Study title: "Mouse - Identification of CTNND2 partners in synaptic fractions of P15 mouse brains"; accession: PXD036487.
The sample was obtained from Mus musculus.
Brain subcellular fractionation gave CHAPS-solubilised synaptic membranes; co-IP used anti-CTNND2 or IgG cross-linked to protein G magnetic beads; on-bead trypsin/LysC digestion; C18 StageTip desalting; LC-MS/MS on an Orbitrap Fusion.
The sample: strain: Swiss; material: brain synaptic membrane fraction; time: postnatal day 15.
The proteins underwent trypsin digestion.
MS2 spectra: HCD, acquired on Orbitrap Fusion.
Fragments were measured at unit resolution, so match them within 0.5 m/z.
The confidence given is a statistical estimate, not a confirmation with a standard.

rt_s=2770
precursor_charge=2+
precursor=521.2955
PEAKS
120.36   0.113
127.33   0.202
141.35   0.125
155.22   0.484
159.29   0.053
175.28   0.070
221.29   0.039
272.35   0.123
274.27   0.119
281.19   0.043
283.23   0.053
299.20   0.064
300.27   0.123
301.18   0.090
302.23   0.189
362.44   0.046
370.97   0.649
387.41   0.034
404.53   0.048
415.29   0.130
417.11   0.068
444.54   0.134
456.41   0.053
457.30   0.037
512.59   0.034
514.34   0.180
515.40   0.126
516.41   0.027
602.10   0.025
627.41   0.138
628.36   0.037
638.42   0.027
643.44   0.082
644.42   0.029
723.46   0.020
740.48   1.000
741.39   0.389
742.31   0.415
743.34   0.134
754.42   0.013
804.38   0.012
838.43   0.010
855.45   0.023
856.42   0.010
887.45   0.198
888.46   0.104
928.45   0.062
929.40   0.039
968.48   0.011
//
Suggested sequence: GPFPQQLVR 99%
PTMs: none
Molecular formula: C48H76N14O12
Theoretical neutral mass: 1040.5767 Da
Mass error: -0.3 ppm
Explained intensity: 62%
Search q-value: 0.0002
Taxon: Mus musculus
Observed mass: 1040.576 Da
Residues the ladder does not order: G1-P2
Fragment annotation: 155.22 (b2), 175.28 (y1), 274.27 (y2), 302.23 (b3), 370.97 (y6++), 387.41 (y3), 444.54 (y7++), 512.59 (precursor-H2O++), 515.40 (y4), 516.41 (y4 M+1), 627.41 (a6), 638.42 (b6-NH3), 643.44 (y5), 644.42 (y5 M+1), 723.46 (y6-NH3), 740.48 (y6), 741.39 (y6 M+1), 887.45 (y7), 888.46 (y7 M+1)